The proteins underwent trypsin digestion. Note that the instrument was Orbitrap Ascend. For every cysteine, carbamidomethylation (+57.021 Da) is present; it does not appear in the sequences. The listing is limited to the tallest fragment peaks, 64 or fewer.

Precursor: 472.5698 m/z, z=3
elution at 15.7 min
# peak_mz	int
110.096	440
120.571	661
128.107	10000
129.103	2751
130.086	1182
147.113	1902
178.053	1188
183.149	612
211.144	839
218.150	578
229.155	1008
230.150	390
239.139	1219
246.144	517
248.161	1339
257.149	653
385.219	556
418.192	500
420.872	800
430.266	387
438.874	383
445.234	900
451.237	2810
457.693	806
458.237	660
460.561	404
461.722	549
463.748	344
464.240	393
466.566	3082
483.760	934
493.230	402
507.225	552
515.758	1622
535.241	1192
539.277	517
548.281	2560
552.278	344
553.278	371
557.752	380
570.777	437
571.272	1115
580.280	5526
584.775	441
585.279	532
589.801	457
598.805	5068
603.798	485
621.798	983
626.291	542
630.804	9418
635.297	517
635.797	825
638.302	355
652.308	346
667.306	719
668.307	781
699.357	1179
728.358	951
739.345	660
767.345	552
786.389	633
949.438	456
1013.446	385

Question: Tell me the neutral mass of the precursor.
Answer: 1414.688 Da, i.e. (m/z − 1.00728) × 3.

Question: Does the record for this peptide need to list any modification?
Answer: Yes. To report: acetylation on the N-terminus and oxidation on M8.

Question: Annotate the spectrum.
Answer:
- y1, 147.113
- y2, 248.161
- y8^2+, 515.758
- y9^2+, 580.280
- y10^2+, 630.804
- y10^3+, 420.872
- b2, 257.149
- b7^2+, 461.722
- b8^2+, 535.241
- b9^2+, 584.775
- b10^2+, 635.297
- y1-H2O, 129.103
- y1-NH3, 130.086
- y2-H2O, 230.150
- y4-CH4SO, 430.266
- y8-CH4SO^2+, 483.760
- y9-CH4SO^2+, 548.281
- y9-H2O^2+, 571.272
- y10-CH4SO^2+, 598.805
- y10-H2O^2+, 621.798
- b2-H2O, 239.139
- b10-H2O^2+, 626.291
- a1, 128.107
- a2, 229.155
- precursor-CH4SO^3+, 451.237
- precursor-H2O^3+, 466.566
- b9^2+ iso1, 585.279

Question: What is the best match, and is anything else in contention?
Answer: [Acetyl]-LTENRHEM[Oxidation]VTK
Est. probability: 85%
Other candidates: none of these (15%)